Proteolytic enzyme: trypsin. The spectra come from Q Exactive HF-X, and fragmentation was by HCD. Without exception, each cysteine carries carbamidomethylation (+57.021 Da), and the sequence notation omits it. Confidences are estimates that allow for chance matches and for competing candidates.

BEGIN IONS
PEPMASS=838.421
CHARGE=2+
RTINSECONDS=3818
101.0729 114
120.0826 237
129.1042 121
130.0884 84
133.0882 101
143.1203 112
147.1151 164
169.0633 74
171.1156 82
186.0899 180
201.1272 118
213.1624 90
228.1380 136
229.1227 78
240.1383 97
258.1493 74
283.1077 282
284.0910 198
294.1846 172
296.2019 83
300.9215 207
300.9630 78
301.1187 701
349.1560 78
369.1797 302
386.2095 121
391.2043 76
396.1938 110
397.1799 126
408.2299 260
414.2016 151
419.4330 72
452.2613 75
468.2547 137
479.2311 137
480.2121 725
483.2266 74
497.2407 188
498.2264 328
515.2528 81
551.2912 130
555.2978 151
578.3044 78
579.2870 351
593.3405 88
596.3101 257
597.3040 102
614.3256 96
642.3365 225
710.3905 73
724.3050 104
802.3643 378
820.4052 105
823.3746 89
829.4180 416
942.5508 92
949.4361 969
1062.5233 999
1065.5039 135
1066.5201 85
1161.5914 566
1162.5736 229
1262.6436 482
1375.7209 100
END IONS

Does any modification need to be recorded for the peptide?
No modification to report.

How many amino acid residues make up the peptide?
It has 14 residues.

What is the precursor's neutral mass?
The calculation (m/z − 1.00728) × 2 returns 1674.827 Da.

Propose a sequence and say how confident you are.
QGDLTVIFCSFNFK
Est. probability: 99%

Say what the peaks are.
101.0729 a1+, 120.0826 imm F, 129.1042 y1-H2O+, 130.0884 y1-NH3+, 147.1151 y1+, 169.0633 b2-NH3+, 186.0899 b2+, 201.1272 TV internal, 213.1624 VI internal, 229.1227 DL internal, 283.1077 b3-H2O+, 284.0910 b3-NH3+, 294.1846 y2+, 301.1187 b3+, 349.1560 SFN internal, 386.2095 a4+, 391.2043 y3-NH3+, 396.1938 b4-H2O+, 397.1799 b4-NH3+, 408.2299 y3+, 414.2016 b4+, 497.2407 b5-H2O+, 498.2264 b5-NH3+, 515.2528 b5+, 555.2978 y4+, 596.3101 b6-H2O+, 597.3040 b6-NH3+, 614.3256 b6+, 642.3365 y5+, 710.3905 b7-NH3+, 802.3643 y6+, 829.4180 precursor-H2O++, 949.4361 y7+, 1062.5233 y8+, 1161.5914 y9+, 1262.6436 y10+, 1375.7209 y11+